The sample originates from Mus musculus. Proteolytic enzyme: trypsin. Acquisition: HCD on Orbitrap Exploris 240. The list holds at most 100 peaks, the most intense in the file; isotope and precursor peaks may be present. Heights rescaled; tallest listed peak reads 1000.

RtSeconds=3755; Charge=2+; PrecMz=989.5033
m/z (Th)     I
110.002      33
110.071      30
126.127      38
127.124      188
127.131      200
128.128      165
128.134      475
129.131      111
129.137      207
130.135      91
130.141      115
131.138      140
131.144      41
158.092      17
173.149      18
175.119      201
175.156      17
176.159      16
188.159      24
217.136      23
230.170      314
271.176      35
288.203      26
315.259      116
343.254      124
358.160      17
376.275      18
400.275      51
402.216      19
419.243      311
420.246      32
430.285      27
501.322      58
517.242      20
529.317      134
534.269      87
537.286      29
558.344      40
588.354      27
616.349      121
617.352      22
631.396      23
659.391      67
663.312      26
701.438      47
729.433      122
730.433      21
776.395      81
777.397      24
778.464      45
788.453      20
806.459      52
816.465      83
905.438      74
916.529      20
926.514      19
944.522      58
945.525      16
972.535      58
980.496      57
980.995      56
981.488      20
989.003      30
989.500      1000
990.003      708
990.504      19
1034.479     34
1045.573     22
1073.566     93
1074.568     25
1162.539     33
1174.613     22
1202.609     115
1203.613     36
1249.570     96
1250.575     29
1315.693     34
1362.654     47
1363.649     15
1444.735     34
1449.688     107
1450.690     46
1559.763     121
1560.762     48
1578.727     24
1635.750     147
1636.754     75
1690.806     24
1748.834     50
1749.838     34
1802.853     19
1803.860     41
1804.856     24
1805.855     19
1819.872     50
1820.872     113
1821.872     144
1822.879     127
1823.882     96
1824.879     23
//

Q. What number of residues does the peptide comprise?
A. Peptide length = 15 residues.

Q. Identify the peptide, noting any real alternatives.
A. [TMT6plex]-LGESLSQEELEDMIR
Assignment confidence: high
Competing matches: n/a

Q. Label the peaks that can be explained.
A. 126.127 -> reporter ion, 127.124 -> reporter ion, 127.131 -> reporter ion, 128.128 -> reporter ion, 128.134 -> reporter ion, 129.131 -> reporter ion, 129.137 -> reporter ion, 130.135 -> reporter ion, 130.141 -> reporter ion, 131.138 -> reporter ion, 131.144 -> reporter ion, 158.092 -> y1-NH3, 175.119 -> y1, 230.170 -> tag ion, 271.176 -> y2-NH3, 288.203 -> y2, 315.259 -> a1, 343.254 -> b1, 358.160 -> int LED, 400.275 -> b2, 402.216 -> y3-NH3, 419.243 -> y3, 420.246 -> y3 isotope, 501.322 -> a3, 517.242 -> y4-NH3, 529.317 -> b3, 534.269 -> y4, 588.354 -> a4, 616.349 -> b4, 617.352 -> b4 isotope, 663.312 -> y5, 701.438 -> a5, 729.433 -> b5, 730.433 -> b5 isotope, 776.395 -> y6, 777.397 -> y6 isotope, 816.465 -> b6, 905.438 -> y7, 916.529 -> a7, 926.514 -> b7-H2O, 944.522 -> b7, 945.525 -> b7 isotope, 980.496 -> parent-H2O++, 980.995 -> parent-H2O++ isotope, 981.488 -> parent-H2O++ 2nd isotope, 989.500 -> parent++, 990.003 -> parent++ isotope, 990.504 -> parent++ 2nd isotope, 1034.479 -> y8, 1045.573 -> a8, 1073.566 -> b8, 1074.568 -> b8 isotope, 1162.539 -> y9, 1174.613 -> a9, 1202.609 -> b9, 1203.613 -> b9 isotope, 1249.570 -> y10, 1250.575 -> y10 isotope, 1315.693 -> b10, 1362.654 -> y11, 1363.649 -> y11 isotope, 1444.735 -> b11, 1449.688 -> y12, 1450.690 -> y12 isotope, 1559.763 -> b12, 1560.762 -> b12 isotope, 1578.727 -> y13, 1635.750 -> y14, 1636.754 -> y14 isotope, 1690.806 -> b13